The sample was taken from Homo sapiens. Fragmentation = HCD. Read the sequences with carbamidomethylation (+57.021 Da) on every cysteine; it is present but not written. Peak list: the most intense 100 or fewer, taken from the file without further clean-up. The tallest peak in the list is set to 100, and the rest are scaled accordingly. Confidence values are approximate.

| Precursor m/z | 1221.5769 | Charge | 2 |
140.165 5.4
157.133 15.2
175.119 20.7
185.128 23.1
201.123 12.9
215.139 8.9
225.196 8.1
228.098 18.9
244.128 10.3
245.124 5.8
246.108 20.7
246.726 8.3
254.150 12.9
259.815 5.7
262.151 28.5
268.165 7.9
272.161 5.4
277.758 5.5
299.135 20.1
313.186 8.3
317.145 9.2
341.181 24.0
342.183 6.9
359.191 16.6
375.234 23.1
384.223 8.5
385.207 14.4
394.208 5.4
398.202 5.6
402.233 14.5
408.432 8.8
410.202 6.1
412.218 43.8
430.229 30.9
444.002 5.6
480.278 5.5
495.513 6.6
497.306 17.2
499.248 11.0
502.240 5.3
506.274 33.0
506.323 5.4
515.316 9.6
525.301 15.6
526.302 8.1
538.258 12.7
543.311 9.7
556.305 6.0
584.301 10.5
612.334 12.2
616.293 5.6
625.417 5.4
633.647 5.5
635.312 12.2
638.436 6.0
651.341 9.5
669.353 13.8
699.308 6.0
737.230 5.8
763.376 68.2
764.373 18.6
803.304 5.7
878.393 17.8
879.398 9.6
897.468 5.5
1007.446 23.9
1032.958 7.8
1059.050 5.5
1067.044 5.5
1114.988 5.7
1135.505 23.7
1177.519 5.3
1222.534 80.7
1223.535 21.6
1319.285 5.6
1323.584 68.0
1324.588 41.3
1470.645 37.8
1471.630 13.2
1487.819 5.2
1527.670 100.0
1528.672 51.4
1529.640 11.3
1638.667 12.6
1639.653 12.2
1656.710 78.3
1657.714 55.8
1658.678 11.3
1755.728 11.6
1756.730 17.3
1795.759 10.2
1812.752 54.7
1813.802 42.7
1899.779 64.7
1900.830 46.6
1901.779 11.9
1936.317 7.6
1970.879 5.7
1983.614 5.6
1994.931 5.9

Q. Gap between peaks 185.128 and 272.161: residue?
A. The peaks are 87.033 apart, matching serine (S) with residue mass 87.032.

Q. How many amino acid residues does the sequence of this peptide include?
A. 23 amino acid residues.

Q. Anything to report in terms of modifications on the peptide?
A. Negative.

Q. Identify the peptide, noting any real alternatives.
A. {"ALSGTLSGVEGFTSQEDQEMLSR": "99%"}

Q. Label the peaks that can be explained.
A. a2 (157.133), y1 (175.119), b2 (185.128), int(LS) (201.123), int(TL) (215.139), int(SGT-18) (228.098), int(SGV) (244.128), y2-17 (245.124), int(SGT) (246.108), b3-18 (254.150), y2 (262.151), b3 (272.161), int(TSQ-18) (299.135), int(TSQ) (317.145), int(LSGT) (359.191), y3 (375.234), a5 (402.233), b5-18 (412.218), b5 (430.229), y4 (506.274), a6 (515.316), b6-18 (525.301), b6-18 isotope (526.302), b6 (543.311), b7-18 (612.334), y5 (635.312), b8-18 (669.353), y6 (763.376), y6 isotope (764.373), b10-18 (897.468), y8 (1007.446), y9 (1135.505), y11 (1323.584), y11 isotope (1324.588), y12 (1470.645), y13 (1527.670), y13 isotope (1528.672), y14 (1656.710), y14 isotope (1657.714)

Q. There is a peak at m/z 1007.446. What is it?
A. Peak m/z 1007.446 -> y8: the last 8 residues (EDQEMLSR), charge 1+.

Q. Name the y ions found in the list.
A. y1, y2, y3, y4, y5, y6, y8, y9, y11, y12, y13 and y14.

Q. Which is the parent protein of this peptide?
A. DNA replication licensing factor MCM5 (MCM5, P33992), residues 652 to 674.